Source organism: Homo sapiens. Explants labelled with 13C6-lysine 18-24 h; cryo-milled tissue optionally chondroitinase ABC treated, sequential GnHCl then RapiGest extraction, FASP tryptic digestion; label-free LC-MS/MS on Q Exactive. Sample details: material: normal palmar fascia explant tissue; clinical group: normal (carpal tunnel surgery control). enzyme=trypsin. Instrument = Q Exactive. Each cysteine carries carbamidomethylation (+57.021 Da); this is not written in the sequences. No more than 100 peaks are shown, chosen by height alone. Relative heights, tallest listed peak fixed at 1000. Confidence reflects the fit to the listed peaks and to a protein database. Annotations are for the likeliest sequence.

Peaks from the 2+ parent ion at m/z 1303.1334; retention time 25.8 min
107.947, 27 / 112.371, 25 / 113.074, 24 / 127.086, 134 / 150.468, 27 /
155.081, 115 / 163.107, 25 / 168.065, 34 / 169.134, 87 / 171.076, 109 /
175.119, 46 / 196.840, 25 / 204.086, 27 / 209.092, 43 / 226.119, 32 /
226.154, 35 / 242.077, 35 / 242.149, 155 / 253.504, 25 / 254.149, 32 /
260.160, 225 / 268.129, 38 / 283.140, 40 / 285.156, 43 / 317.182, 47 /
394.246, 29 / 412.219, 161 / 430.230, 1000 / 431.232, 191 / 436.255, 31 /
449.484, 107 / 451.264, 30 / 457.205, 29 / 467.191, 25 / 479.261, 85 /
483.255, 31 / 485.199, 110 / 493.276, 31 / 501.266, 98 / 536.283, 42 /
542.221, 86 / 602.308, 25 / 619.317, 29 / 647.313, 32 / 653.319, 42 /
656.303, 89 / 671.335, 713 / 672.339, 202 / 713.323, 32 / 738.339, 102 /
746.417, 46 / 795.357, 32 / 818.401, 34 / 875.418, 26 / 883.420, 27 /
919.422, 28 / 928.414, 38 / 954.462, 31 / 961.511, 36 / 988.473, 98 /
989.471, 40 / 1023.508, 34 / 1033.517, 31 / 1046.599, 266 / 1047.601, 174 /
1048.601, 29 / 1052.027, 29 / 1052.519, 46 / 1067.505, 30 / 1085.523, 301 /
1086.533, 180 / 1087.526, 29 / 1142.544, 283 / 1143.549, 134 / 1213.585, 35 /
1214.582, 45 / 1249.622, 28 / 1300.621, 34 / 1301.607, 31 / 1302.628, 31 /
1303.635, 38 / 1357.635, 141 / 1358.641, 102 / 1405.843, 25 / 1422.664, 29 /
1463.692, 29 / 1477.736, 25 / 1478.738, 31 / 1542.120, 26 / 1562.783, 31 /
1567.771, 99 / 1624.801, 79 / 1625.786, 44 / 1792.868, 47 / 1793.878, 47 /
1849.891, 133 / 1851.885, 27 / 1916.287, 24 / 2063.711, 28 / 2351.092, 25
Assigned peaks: 260.160 y2; 317.182 y3; 430.230 y4; 501.266 y5; 671.335 y7; 818.401 y8; 875.418 y9; 988.473 y10; 1085.523 y11; 1142.544 y12; 1213.585 y13; 1300.621 y14; 1357.635 y15; 1567.771 y17; 1624.801 y18; 1792.868 y20; 1849.891 y21; 1023.508 y23 2+; 1052.027 y24 2+; 242.149 y2-H2O; 412.219 y4-H2O; 242.077 b3-H2O; 485.199 b6-H2O; 542.221 b7-H2O; 738.339 b9-H2O; 795.357 b10-H2O; 127.086 int(GP-CO); 155.081 int(GP); 171.076 int(P(ox)G); 226.119 int(GPA); 254.149 int(VGP); 268.129 int(GPP(ox)); 283.140 int(GPAG); 436.255 int(PAGPI); 479.261 int(PVGPAG); 483.255 int(PIGSAG); 493.276 int(PAGPIG); 431.232 y4 13C; 672.339 y7 13C; 989.471 y10 13C; 1052.519 y24 2+ 13C; 1086.533 y11 13C; 1143.549 y12 13C; 1214.582 y13 13C; 1358.641 y15 13C; 1793.878 y20 13C
Peptide matches: {"GSDGSVGPVGPAGPIGSAGPP(ox)GFP(ox)GAP(ox)GP(ox)K": "75%"}